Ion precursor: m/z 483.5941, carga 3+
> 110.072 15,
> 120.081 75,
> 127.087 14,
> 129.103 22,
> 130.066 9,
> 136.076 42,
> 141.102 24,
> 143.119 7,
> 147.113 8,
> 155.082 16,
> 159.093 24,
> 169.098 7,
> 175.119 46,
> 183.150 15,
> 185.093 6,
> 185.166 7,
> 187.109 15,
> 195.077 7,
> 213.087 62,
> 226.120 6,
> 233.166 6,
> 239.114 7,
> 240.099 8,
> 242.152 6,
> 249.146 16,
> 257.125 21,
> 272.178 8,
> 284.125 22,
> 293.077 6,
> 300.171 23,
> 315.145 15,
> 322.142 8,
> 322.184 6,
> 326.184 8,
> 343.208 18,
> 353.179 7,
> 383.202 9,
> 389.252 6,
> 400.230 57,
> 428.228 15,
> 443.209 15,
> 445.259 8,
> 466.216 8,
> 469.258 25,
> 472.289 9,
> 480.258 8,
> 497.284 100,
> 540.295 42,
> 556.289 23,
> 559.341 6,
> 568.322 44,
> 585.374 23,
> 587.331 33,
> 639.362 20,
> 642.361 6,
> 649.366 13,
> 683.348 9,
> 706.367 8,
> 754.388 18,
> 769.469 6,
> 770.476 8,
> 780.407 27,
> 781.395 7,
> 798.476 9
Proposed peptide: IWQQLPDAPGPAR
Match confidence: 0.99
Close rivals: none
Monoisotopic mass: 1447.7572 Da
Precursor mass error: +2.3 ppm
Intensity explained: 39%
Taxon: Sordaria macrospora
Measured neutral mass: 1447.760 Da
Fragment assignments:
497.284 y5+
400.230 y4+
175.119 y1+
568.322 y6+
780.407 y8+
159.093 W immonium
556.289 b4+
300.171 b2+
284.125 internal PDA
343.208 y3+
249.146 y5++
428.228 b3+
383.202 y4-NH3+
683.348 y7+
326.184 y3-NH3+
272.178 a2+
480.258 y5-NH3+
226.120 internal APG

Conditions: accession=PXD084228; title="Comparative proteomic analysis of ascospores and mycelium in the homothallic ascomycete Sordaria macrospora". In terms of species, the sample is from Sordaria macrospora. Peptides were produced with trypsin as the protease. Spectra were acquired by HCD fragmentation; the instrument was Q Exactive HF.